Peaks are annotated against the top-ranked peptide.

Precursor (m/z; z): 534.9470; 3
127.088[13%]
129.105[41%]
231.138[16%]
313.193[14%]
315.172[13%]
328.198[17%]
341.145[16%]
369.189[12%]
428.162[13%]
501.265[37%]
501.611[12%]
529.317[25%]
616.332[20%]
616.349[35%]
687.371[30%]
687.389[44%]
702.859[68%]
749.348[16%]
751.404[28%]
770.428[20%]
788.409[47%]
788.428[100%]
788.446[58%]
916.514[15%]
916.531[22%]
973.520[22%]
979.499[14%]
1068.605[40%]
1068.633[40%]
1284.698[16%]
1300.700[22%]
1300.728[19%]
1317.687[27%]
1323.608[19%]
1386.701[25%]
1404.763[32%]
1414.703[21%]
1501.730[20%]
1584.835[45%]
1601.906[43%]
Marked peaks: y(5) 529.32; y(6) +S 616.35; y(7) +A 687.37; y(8) +T 788.43; y(9) +K 916.51; y(13) 1317.69; y(14) +S 1404.76; y(14)^2+ 702.86; y(15) +P 1501.73; y(15)^2+ 751.40; y(15)^3+ 501.27; y(8)-H2O 770.43; y(13)-NH3 1300.70; y(14)-H2O 1386.70; int(SAR) 315.17
Best match: TPSGASWKTASARPVS, 99%
Modifications: none
Chemical formula: C69H111N21O23
Theoretical neutral mass: 1601.8162 Da
Source protein: Peroxisomal bifunctional enzyme (EHHADH, Q08426)
Location: 283-298
Neutral mass: 1601.819 Da
Stretches of unproven order: G4-W7, A12-S16

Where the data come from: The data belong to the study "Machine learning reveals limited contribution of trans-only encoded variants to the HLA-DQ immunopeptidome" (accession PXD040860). The sample was obtained from Homo sapiens. Sample conditions: run type: fraction series; strain: IHW09043; material: HLA-homozygous B lymphoblastoid cells; medium: RPMI with 15% fetal bovine serum and sodium pyruvate; extract: HLA-DQ-bound peptides (SPVL3 antibody affinity eluate); fraction: RP-HPLC fraction 17. The peptides were analyzed without enzymatic digestion. Acquired on TripleTOF 5600.